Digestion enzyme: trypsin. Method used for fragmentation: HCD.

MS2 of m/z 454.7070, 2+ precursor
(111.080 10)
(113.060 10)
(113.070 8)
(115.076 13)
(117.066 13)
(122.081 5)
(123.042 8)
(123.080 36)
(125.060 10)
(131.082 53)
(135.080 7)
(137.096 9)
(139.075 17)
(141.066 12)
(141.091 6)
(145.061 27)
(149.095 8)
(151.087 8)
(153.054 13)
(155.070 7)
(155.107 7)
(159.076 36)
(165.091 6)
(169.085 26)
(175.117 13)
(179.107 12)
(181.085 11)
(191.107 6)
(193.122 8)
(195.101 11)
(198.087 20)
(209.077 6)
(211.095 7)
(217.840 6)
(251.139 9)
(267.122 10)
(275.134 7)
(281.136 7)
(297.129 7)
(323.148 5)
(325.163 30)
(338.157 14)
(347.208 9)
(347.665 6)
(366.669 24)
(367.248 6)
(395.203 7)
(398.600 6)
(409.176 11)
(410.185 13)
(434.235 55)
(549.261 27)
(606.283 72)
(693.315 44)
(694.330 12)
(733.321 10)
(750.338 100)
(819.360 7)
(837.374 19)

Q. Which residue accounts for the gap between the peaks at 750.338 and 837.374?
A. With a residue mass of 87.032, serine (S) matches the gap of 87.036.

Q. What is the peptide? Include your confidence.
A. ASGSGDSTAR, confident, 99%

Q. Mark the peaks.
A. y8 (750.338), y6 (606.283), y4 (434.235), a2 (131.082), y7 (693.315), b2 (159.076), int(SG) (145.061), y5 (549.261), y8-H2O(2+) (366.669), b3-H2O (198.087), y9 (837.374), y7-H2O(2+) (338.157), int(SG-CO) (117.066), y1 (175.117), y9-H2O(2+) (410.185), b2-H2O (141.066), y3 (347.208), y9-H2O (819.360), y5(2+) (275.134)

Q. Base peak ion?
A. Ion y8 is the peak at m/z 750.338: the last 8 residues (GSGDSTAR), charge 1+.

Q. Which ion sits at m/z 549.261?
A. The peak at m/z 549.261 belongs to y5, i.e. the last 5 residues (DSTAR), charge 1+.

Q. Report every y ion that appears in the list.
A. y1, y3, y4, y5, y6, y7, y8 and y9.